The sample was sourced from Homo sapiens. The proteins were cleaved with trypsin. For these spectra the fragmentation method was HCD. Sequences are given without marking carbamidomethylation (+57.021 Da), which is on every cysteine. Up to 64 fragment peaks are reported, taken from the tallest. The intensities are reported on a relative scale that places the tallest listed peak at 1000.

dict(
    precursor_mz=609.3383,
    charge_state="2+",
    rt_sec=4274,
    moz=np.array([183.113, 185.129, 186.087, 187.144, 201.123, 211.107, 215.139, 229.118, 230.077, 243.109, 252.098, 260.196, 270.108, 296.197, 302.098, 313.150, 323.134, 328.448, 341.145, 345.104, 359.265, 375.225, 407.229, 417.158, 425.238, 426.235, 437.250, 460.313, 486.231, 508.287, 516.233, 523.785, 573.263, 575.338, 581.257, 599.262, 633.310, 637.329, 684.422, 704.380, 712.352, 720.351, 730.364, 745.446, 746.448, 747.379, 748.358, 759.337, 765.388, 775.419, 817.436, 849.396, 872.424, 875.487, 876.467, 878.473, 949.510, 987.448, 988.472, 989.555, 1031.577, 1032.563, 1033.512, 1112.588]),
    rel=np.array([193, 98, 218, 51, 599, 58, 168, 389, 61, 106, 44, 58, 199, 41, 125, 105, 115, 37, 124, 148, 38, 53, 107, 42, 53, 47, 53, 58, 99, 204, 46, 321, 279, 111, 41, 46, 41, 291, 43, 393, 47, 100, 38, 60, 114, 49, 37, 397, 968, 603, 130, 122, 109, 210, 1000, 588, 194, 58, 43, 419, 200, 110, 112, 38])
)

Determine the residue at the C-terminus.
Lysine, i.e. K.

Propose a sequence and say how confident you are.
EVITAQ(+0.98)DTVIK - almost certain, 99%

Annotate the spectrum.
260.196 y2, 359.265 y3, 460.313 y4, 575.338 y5, 704.380 y6, 775.419 y7, 876.467 y8, 989.555 y9, 229.118 b2, 211.107 b2-H2O, 425.238 b4-H2O, 201.123 a2

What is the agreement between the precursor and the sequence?
Against the calculated m/z of 609.3348, the error is +5.7 ppm.

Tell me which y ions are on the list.
y2, y3, y4, y5, y6, y7, y8 and y9.

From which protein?
Structural maintenance of chromosomes protein 2 (SMC2, O95347), residues 880 to 890.

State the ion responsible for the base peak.
m/z 876.467, ion y8, the last 8 residues (TAQDTVIK), charge 1+.